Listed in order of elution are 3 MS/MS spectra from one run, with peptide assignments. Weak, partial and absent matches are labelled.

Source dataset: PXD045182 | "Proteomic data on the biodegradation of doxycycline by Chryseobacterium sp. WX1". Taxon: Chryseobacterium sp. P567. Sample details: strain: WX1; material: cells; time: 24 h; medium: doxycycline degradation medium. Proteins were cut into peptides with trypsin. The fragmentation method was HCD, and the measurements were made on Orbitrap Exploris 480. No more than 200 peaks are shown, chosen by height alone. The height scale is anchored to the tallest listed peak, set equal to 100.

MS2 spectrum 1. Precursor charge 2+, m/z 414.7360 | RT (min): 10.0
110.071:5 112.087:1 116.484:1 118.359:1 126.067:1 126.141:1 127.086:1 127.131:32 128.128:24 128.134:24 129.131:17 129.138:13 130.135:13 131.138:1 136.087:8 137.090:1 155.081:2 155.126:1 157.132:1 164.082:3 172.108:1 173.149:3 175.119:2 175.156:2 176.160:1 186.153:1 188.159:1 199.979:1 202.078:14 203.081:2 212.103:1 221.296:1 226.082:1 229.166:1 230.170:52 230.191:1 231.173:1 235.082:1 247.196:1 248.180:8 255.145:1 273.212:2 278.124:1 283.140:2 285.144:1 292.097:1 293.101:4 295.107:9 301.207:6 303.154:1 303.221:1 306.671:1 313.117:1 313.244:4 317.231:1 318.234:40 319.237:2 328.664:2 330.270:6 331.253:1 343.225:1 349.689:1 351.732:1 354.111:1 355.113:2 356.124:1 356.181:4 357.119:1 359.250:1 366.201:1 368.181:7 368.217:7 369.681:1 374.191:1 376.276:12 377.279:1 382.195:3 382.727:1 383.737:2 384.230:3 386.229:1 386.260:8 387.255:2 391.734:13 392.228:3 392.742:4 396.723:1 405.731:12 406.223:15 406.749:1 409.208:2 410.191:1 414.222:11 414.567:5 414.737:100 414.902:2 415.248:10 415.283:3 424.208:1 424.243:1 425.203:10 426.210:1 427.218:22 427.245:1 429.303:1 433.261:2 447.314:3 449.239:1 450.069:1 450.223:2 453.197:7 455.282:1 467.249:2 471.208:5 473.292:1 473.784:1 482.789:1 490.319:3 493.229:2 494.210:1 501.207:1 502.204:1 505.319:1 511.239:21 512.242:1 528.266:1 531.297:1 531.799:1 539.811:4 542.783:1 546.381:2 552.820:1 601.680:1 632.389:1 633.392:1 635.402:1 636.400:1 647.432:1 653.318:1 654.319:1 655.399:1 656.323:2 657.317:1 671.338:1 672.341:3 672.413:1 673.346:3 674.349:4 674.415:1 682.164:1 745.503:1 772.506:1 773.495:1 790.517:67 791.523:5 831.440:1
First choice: no reliable match

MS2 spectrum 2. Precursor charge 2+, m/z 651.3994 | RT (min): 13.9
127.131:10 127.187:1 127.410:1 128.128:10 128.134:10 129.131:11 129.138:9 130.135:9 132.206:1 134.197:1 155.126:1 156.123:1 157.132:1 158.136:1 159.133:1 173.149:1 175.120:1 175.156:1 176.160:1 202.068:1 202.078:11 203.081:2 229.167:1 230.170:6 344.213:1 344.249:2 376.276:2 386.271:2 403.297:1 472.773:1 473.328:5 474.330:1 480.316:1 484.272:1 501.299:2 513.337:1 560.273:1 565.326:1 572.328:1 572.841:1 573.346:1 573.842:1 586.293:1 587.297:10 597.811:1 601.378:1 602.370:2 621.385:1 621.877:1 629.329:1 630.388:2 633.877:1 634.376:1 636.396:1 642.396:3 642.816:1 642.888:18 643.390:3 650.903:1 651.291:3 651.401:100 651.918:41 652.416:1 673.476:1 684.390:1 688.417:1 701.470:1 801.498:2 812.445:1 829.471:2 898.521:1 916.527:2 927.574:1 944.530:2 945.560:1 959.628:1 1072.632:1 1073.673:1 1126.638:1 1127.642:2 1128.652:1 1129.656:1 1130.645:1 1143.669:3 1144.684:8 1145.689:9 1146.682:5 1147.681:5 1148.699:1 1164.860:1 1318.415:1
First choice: [+229.1629]-RDLSQPK[+229.1629]
Match confidence: fairly confident
Fragment assignments:
127.131	tag reporter
128.128	tag reporter
128.134	tag reporter
129.131	tag reporter
129.138	tag reporter
130.135	tag reporter
230.170	whole tag
376.276	y1
386.271	b1
473.328	y2
474.330	y2 isotope
484.272	b2-17
501.299	b2
601.378	y3
642.396	precursor-18^2
642.888	precursor-17^2
643.390	precursor-17^2 isotope
651.401	precursor^2
684.390	b4-17
688.417	y4
801.498	y5
812.445	b5-17
829.471	b5
898.521	y6-18
916.527	y6

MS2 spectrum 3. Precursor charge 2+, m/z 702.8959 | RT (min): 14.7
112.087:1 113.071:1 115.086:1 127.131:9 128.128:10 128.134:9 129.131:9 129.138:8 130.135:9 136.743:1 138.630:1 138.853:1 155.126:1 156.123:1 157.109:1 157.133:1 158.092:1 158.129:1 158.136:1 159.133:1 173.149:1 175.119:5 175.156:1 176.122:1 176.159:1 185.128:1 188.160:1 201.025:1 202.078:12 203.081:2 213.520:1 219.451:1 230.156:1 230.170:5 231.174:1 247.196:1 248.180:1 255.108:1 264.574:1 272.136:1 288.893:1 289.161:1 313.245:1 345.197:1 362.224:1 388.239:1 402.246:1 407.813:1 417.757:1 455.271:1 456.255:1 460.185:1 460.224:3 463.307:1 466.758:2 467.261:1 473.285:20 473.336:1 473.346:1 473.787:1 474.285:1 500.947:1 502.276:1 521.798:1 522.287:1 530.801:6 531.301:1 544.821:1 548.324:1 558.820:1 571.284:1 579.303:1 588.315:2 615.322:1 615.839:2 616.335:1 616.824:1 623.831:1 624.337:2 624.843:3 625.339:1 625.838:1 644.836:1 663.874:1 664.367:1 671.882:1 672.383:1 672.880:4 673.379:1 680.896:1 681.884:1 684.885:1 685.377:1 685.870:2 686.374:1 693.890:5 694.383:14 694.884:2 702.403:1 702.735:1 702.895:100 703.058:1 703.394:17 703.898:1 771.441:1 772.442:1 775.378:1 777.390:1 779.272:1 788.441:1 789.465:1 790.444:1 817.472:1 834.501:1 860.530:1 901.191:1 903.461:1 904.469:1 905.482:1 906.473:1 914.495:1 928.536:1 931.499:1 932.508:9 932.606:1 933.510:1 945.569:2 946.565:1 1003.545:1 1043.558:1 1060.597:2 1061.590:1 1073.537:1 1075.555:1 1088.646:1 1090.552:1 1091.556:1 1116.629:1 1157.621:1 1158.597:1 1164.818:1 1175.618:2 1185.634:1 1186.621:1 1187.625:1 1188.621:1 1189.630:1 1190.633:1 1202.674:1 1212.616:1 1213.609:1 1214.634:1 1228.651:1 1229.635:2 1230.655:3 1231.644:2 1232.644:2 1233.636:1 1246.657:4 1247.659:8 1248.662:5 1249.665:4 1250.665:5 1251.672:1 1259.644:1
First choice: [+229.1629]-DDK[+229.1629]DALNR
Match confidence: fairly confident
Fragment assignments:
112.087	imm. R-17
127.131	tag reporter
128.128	tag reporter
128.134	tag reporter
129.131	tag reporter
129.138	tag reporter
130.135	tag reporter
157.109	y1-18
157.133	int(AL-28)
158.092	y1-17
175.119	y1
176.122	y1 isotope
185.128	int(AL)
230.170	whole tag
231.174	whole tag isotope
272.136	y2-17
289.161	y2
345.197	b1
402.246	y3
455.271	y4-18
456.255	y4-17
460.224	b2
466.758	b4^2
467.261	b4^2 isotope
473.285	y4
502.276	b5^2
521.798	y7-18^2
522.287	y7-17^2
530.801	y7^2
531.301	y7^2 isotope
558.820	b6^2
571.284	y5-17
588.315	y5
615.839	b7^2
616.335	b7^2 isotope
693.890	precursor-18^2
694.383	precursor-17^2
694.884	precursor-17^2 isotope
702.895	precursor^2
703.394	precursor^2 isotope
703.898	precursor^2 2nd isotope
914.495	b4-18
928.536	y6-17
932.508	b4
933.510	b4 isotope
945.569	y6
946.565	y6 isotope
1003.545	b5
1043.558	y7-17
1060.597	y7
1116.629	b6